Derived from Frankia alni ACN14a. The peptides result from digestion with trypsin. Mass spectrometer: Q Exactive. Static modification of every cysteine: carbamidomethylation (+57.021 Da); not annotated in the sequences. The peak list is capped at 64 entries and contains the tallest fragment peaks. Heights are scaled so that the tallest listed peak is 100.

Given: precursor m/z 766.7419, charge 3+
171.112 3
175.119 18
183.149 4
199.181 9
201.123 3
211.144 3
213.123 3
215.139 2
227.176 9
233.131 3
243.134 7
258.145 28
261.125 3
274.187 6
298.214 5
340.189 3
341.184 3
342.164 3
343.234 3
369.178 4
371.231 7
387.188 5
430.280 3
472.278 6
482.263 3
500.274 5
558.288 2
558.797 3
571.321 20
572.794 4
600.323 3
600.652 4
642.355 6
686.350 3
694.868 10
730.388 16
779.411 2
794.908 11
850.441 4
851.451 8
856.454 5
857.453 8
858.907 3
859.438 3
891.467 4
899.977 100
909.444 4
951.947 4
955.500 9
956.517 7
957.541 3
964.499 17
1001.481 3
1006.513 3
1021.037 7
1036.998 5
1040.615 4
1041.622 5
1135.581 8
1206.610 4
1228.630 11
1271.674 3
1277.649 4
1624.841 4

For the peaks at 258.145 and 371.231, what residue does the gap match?
Peak-to-peak difference 113.086; matches leucine or isoleucine (L/I), residue mass 113.084.

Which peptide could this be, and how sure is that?
SGLLEPLEAPRPPAPSDLPADR, firm, 99%

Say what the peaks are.
- int GL, 171.112
- y_1, 175.119
- int PL-CO, 183.149
- int LL-CO, 199.181
- int PL, 211.144
- int LE-CO, 215.139
- int LL, 227.176
- int LE, 243.134
- b_3, 258.145
- int LEP, 340.189
- a_4, 343.234
- b_4, 371.231
- a_5, 472.278
- b_5-H2O, 482.263
- b_5, 500.274
- y_5, 571.321
- y_6, 686.350
- y_13^2, 694.868
- y_14^2, 730.388
- y_15^2, 794.908
- y_16^2, 851.451
- y_17-NH3^2, 891.467
- y_17^2, 899.977
- y_18-H2O^2, 955.500
- y_18^2, 964.499
- y_19^2, 1021.037
- y_11, 1135.581

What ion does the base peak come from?
m/z 899.977 corresponds to y_17^2, i.e. the last 17 residues (PLEAPRPPAPSDLPADR), charge 2+.

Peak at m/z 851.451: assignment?
The ion y_16^2 gives the peak at m/z 851.451; it corresponds to the last 16 residues (LEAPRPPAPSDLPADR), charge 2+.

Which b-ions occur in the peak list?
b3, b4 and b5.